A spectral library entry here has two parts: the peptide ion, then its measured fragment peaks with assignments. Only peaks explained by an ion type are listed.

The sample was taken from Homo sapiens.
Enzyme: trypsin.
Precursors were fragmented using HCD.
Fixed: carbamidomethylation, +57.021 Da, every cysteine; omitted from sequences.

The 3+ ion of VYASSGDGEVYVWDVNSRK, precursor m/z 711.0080
102.055, 16 = imm(E) / 129.102, 38 = y1-H2O / 130.087, 18 = y1-NH3 / 136.076, 100 = imm(Y) / 147.113, 40 = y1 / 159.077, 7 = AS internal / 159.092, 7 = imm(W) / 187.072, 3 = GE internal / 201.123, 14 = EV-CO internal / 207.113, 4 = YA-CO internal
229.119, 11 = EV internal / 235.107, 7 = YA internal / 235.144, 70 = a2 / 263.139, 40 = b2 / 334.178, 3 = b3 / 504.290, 4 = y4 / 603.360, 7 = y5 / 718.390, 15 = y6 / 726.362, 8 = y12 2+ / 812.388, 9 = y14 2+
855.909, 11 = y15 2+ / 899.424, 19 = y16 2+ / 904.465, 30 = y7 / 926.437, 8 = y17-NH3 2+ / 934.943, 32 = y17 2+ / 1003.542, 16 = y8 / 1166.600, 20 = y9 / 1265.648, 9 = y10
How sure: very high